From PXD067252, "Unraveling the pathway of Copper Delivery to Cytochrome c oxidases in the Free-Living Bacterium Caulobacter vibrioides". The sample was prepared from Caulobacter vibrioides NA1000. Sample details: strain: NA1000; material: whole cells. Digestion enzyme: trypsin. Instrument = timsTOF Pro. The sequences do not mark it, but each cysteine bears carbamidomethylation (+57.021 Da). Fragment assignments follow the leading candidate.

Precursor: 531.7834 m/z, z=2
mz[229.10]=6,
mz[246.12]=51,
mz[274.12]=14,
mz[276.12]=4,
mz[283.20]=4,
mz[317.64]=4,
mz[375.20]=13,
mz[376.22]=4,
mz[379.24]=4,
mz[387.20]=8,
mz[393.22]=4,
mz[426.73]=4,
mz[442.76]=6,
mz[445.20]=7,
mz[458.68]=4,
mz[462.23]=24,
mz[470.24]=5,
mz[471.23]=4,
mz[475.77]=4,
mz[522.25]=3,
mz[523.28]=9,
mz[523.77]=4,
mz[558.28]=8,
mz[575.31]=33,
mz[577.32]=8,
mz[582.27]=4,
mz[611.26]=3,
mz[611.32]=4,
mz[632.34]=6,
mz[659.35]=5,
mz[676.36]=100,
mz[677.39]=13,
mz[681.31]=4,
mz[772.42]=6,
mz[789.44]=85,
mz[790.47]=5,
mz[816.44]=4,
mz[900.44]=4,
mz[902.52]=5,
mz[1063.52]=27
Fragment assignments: 375.20 y4, 462.23 y5, 575.31 y6, 676.36 y7, 789.44 y8, 902.52 y9, 274.12 b2, 387.20 b3, 445.20 y5-NH3, 558.28 y6-NH3, 772.42 y8-NH3, 442.76 y9-H2O^2, 470.24 b4-H2O, 246.12 a2
Putative peptide: CLITLSNGGK, very strong, 99%
PTMs: only the fixed ones
Chemical formula: C44H79N13O15S
Mass error: -1.6 ppm
Explained intensity: 71%
Bond coverage: 6 of 9
Precursor neutral mass: 1061.552 Da
Order not fixed by the main ion series: N7-K10